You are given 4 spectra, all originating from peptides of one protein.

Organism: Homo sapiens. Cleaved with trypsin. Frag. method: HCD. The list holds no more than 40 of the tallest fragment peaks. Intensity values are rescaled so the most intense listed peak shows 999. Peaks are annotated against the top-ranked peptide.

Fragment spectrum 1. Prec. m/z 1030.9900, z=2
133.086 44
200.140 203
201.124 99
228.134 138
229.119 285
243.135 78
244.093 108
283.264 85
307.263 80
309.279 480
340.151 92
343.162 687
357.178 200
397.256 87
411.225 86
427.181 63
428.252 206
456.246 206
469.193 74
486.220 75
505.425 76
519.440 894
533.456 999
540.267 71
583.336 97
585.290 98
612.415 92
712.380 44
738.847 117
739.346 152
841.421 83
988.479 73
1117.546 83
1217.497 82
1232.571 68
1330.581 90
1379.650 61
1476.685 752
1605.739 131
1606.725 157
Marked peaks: y(3) 397.256; y(4) 583.336; y(5) 712.380; y(6) 841.421; y(7) 988.479; y(8) 1117.546; y(9) 1232.571; y(10) 1379.650; y(11) 1476.685; y(11)++ 738.847; y(12) 1605.739; b(2) 229.119; b(3) 343.162; b(4) 456.246; b(5) 585.290; a(2) 201.124; a(4) 428.252; internal ENI 357.178; internal ENIE 486.220; y(11)++ M+1 739.346
Ranked matches:
1. VENIEPFDEFEEWHLK (confidence 99%)

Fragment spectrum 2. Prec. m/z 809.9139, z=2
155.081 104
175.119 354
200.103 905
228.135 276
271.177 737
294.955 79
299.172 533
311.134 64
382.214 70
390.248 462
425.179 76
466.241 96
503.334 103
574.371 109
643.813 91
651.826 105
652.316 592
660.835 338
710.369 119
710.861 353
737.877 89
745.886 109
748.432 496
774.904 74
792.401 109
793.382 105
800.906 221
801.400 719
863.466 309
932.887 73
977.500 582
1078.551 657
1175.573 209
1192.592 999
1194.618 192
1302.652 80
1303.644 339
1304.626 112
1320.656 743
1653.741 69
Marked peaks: y(1) 175.119; y(3) 390.248; y(4) 503.334; y(5) 574.371; y(7) 748.432; y(8) 863.466; y(9) 977.500; y(10) 1078.551; y(11) 1192.592; y(12) 1320.656; y(12)++ 660.835; y(13)++ 710.369; y(14)++ 745.886; b(3) 200.103; b(4) 299.172; y(11)-NH3 1175.573; y(12)-H2O 1302.652; y(12)-NH3 1303.644; y(12)-H2O++ 651.826; y(12)-NH3++ 652.316; a(4) 271.177; prec-H2O++ 800.906; prec-NH3++ 801.400; internal VQ 228.135
Ranked matches:
1. AGAVQNTNDSSALSKR (confidence 99%)

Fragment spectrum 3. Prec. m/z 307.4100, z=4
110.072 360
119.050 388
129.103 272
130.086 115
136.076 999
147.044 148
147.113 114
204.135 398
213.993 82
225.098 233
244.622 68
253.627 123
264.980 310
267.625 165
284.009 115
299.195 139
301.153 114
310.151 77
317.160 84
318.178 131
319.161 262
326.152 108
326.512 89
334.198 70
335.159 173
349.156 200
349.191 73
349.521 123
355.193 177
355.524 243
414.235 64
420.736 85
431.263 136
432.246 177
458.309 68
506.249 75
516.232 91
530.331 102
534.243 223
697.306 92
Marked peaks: y(1) 147.113; y(2) 204.135; y(3) 318.178; y(4) 431.263; y(5) 530.331; y(6)++ 334.198; y(10)+++ 355.193; b(6) 697.306; b(6)++ 349.156; y(1)-H2O 129.103; y(1)-NH3 130.086; y(3)-NH3 301.153; y(4)-NH3 414.235; internal SH 225.098; internal HTA 310.151; imm H 110.072; imm Y 136.076
Ranked matches:
1. YSHTAHVLNGK (confidence 90%)

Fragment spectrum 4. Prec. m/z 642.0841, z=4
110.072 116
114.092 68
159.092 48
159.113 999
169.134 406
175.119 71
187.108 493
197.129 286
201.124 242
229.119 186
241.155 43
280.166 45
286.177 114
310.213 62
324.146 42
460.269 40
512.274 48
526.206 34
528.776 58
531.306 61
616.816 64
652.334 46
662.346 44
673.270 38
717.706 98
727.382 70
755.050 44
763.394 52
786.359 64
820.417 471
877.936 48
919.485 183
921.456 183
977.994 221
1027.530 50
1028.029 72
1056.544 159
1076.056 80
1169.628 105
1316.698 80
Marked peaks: y(1) 175.119; y(3) 460.269; y(4) 531.306; y(5) 662.346; y(6) 763.394; y(7) 820.417; y(8) 919.485; y(9) 1056.544; y(9)++ 528.776; y(10) 1169.628; y(11) 1316.698; y(12)++ 727.382; y(14)++ 877.936; y(15)++ 921.456; y(16)++ 977.994; y(16)+++ 652.334; y(17)++ 1027.530; y(18)++ 1076.056; y(18)+++ 717.706; b(2) 187.108; b(3) 286.177; b(5) 512.274; a(2) 159.113; internal PV-CO 169.134; internal PV 197.129; internal LS 201.124; internal VE 229.119; internal PVL 310.213; internal WH 324.146; internal SDWH 526.206; imm H 110.072; imm W 159.092; y(17)++ M+1 1028.029
Ranked matches:
1. SVVEPVLSDWHFLHVGTMAWVR (confidence 99%)

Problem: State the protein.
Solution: tRNA wybutosine-synthesizing protein 4 (LCMT2, O60294).

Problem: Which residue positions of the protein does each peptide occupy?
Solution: AGAVQNTNDSSALSKR (10-25), VENIEPFDEFEEWHLK (287-302), SVVEPVLSDWHFLHVGTMAWVR (502-523), YSHTAHVLNGK (587-597).

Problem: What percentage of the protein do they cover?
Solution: 9% coverage, from 65 of 686 residues.